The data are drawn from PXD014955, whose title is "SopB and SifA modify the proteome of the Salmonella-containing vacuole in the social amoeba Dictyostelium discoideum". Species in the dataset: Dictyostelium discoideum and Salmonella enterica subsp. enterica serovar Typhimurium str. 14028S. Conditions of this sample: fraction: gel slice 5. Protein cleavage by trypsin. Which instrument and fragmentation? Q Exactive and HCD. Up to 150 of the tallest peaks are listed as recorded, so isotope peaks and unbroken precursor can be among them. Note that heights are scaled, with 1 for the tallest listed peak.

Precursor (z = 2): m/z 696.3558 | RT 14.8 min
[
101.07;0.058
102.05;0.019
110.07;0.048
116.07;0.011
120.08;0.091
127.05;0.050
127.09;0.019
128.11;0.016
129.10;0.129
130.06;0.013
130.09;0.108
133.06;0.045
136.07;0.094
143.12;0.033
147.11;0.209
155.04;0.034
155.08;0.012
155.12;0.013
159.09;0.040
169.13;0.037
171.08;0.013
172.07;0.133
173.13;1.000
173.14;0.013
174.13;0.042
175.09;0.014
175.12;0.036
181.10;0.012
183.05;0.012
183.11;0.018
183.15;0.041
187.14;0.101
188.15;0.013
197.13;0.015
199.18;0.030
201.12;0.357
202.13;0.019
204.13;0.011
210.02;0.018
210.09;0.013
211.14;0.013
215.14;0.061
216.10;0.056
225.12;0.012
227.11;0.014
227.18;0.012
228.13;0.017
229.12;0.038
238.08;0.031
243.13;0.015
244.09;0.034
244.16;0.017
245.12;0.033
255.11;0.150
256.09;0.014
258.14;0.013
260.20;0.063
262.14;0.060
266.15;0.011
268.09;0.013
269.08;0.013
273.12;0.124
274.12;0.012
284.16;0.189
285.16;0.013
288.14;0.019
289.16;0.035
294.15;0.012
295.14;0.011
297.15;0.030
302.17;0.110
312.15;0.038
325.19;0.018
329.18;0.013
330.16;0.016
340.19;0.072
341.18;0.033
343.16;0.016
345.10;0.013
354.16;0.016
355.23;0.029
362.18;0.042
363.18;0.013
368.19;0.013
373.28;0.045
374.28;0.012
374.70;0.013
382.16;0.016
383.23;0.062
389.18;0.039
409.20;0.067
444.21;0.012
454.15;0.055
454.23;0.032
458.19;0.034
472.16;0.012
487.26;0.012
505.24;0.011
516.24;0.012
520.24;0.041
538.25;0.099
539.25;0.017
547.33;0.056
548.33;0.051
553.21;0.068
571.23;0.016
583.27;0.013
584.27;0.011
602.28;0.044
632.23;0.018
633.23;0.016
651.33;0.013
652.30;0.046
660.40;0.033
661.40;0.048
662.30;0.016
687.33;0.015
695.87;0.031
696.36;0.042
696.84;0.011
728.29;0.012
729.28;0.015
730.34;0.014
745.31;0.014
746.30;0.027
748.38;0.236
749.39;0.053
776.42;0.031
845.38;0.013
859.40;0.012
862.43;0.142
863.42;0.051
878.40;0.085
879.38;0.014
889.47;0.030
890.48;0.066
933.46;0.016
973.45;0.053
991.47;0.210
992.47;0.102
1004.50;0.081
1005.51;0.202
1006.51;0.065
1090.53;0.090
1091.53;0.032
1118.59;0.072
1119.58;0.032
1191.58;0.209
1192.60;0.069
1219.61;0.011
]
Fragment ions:
102.05	E immonium
120.08	F immonium
129.10	y1-H2O
130.09	y1-NH3
147.11	y1
173.13	a2
174.13	a2 iso1
183.11	b2-H2O
183.15	int(PI-CO)
187.14	int(IT-CO)
188.15	int(IT-CO) iso1
197.13	int(IT-H2O)
201.12	b2
202.13	b2 iso1
211.14	int(PI)
215.14	int(IT)
216.10	int(EN-CO)
225.12	int(IE-H2O)
229.12	int(VE)
243.13	int(IE)
244.09	int(EN)
262.14	y2
284.16	b3-H2O
285.16	b3-H2O iso1
302.17	b3
312.15	int(TVE-H2O)
325.19	int(NPI)
330.16	int(TVE)
340.19	int(PIE)
343.16	int(VEN)
374.70	y6 2+
383.23	b4-H2O
409.20	y3
444.21	int(TVEN)
454.23	int(ENPI)
487.26	int(PIEF)
520.24	y4-H2O
538.25	y4
602.28	int(PIEFD)
651.33	y5
696.36	prec 2+
748.38	y6
749.39	y6 iso1
862.43	y7
863.42	y7 iso1
991.47	y8
992.47	y8 iso1
1090.53	y9
1091.53	y9 iso1
1191.58	y10
Best hit: SITVENPIEFDK
Certainty: 99%
Other possibilities: none
Elemental formula: C62H98N14O22
Calculated mass: 1390.6980 Da
Error: -0.7 ppm
Share of listed intensity explained: 58%
Bonds covered: 10 of 11
Protein: WD40 repeat-containing protein (utp5, Q8T2Q3)
Residues: 323-334
Neutral mass: 1390.697 Da